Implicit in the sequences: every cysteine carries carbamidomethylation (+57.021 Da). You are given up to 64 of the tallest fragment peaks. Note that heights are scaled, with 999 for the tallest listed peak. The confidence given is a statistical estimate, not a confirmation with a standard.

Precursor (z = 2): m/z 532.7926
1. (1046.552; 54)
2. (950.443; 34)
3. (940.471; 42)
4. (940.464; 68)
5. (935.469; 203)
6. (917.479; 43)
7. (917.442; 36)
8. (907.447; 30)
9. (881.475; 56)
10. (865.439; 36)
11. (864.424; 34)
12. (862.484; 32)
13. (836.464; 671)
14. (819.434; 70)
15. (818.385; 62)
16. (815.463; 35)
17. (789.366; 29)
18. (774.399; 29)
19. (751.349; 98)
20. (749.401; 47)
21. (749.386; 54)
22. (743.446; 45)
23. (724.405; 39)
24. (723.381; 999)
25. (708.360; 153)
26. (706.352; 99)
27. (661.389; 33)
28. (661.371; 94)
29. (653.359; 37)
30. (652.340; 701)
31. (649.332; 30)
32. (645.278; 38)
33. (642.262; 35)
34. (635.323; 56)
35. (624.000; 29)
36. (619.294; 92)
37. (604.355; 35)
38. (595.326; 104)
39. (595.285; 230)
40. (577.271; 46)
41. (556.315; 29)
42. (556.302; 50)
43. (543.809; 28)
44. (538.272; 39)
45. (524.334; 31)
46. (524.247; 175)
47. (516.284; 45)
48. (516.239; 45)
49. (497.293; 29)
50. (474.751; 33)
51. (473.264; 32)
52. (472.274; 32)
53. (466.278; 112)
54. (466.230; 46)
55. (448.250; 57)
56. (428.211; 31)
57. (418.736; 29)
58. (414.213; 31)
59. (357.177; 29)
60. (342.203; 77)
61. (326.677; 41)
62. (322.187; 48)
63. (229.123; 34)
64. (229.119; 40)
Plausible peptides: {"DILAGEYRK": 0.99}
Modifications: none | Elemental formula: C47H77N13O15 | Precursor mass error: +4.2 ppm | Bonds covered: 5 of 8 | Precursor neutral mass: 1063.571 Da | Stretches of unproven order: D1-I2, Y7-K9
Peak identities:
  466.28 y3
  595.33 y4
  652.34 y5
  326.68 y5^2+
  723.38 y6
  836.46 y7
  418.74 y7^2+
  229.12 b2
  342.20 b3
  706.35 y6-NH3
  819.43 y7-NH3

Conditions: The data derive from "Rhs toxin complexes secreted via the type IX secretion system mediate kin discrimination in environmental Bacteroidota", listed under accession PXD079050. Origin (species): Chryseobacterium nematophagum. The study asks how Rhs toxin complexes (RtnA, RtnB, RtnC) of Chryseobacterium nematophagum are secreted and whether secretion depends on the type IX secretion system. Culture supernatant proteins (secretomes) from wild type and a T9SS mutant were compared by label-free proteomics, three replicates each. The sample: material: culture supernatant (secreted proteins); time: overnight culture; extract: TCA precipitation. Digestion of the proteins employed trypsin. Mass spectrometer: timsTOF HT.